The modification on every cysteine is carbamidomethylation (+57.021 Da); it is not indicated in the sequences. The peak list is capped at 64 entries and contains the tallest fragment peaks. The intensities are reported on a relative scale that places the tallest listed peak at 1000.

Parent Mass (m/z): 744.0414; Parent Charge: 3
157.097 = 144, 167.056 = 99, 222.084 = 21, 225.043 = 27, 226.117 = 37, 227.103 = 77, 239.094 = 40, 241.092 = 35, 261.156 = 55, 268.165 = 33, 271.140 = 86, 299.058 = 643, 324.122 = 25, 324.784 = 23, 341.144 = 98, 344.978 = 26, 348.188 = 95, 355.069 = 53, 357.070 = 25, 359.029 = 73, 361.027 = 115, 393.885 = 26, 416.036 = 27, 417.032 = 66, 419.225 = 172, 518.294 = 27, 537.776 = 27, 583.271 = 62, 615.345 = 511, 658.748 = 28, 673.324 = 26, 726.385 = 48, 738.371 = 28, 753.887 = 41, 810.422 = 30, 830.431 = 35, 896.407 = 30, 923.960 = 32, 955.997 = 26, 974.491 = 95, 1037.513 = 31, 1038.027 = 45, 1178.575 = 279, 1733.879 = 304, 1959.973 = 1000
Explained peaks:
ion	m/z
y2 +NK	261.156
y3 +S	348.188
y4 +A	419.225
y5 +V	518.294
y6 +P	615.345
y8 +SQ	830.431
y10 +GS	974.491
y12 +GF	1178.575
y15^2 +EAK	753.887
y16^2 +L	810.422
y17 +N	1733.879
y19 +PE	1959.973
y20^2 +N	1037.513
b2 +GV	157.097
b3 +N	271.140
y7-NH3	726.385
prec-NH3^3	738.371
internal-QP	226.117
internal-PE	227.103
internal-PVA	268.165
internal-NPE	341.144
internal-PENLE	583.271
Match: GVNPENLEAKGFGSSQPVASNK, probability 99%
Precursor error: -0.1 ppm | Bond coverage: 13 of 21 | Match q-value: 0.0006 | Organism: Flavobacterium johnsoniae

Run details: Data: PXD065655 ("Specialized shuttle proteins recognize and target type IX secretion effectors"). This sample is of Flavobacterium johnsoniae origin. Experimental condition: strain: CJ1827 (streptomycin-resistant derivative of ATCC 17061); material: cell lysate; medium: Casitone Yeast Extract (CYE); extract: anti-GFP co-immunoprecipitation after DSSO cross-linking. Digestion: trypsin. Acquisition was done on Q Exactive Plus. Fragment peaks have been charge-reduced to 1+ wherever their charge could be determined.